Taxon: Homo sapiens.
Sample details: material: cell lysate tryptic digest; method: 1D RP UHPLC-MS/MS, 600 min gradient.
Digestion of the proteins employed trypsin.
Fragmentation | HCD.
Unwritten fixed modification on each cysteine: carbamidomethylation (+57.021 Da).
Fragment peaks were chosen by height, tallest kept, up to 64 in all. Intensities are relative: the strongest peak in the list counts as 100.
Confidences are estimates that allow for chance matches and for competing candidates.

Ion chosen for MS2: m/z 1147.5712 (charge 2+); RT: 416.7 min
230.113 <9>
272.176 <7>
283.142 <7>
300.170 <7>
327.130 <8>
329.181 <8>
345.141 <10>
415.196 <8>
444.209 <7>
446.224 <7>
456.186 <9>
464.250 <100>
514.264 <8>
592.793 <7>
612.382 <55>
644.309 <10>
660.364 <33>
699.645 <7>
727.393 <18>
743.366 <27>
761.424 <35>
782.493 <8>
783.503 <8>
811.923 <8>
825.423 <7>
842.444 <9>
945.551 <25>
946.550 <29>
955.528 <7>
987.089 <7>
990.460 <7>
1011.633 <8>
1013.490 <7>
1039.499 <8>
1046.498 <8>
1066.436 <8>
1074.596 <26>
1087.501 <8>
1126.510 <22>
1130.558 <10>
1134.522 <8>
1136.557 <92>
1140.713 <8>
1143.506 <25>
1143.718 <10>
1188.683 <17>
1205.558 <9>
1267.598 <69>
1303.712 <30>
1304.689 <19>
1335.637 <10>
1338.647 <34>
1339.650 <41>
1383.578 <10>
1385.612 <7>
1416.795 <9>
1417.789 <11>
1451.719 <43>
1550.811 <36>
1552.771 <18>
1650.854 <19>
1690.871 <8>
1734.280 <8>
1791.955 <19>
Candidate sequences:
- WLDTQVVLAMPYDTPVPGYK picked at isotope +1	strong
PTMs: none
Monoisotopic mass: 2292.1500 Da
Bond coverage: 12 of 19
Source protein: Glycogen phosphorylase, brain form (PYGB, P11216)
Position in protein: 216-235
Observed mass: 2293.128 Da (M+1 peak)
Fragment ions: 464.250 is y4, 1136.557 is y10, 1267.598 is y11, 1451.719 is y13, 1339.650 is y12 M+1, 1550.811 is y14, 761.424 is y7, 1338.647 is y12, 660.364 is y6, 743.366 is b6, 345.141 is int. DTQ, 644.309 is b5, 842.444 is b7, 230.113 is int. TQ, 415.196 is b3, 327.130 is int. DTQ-H2O, 1039.499 is y9, 329.181 is int. TQV, 514.264 is int. PVPGY, 444.209 is int. DTQV, 825.423 is y15++, 955.528 is b8, 300.170 is b2, 272.176 is a2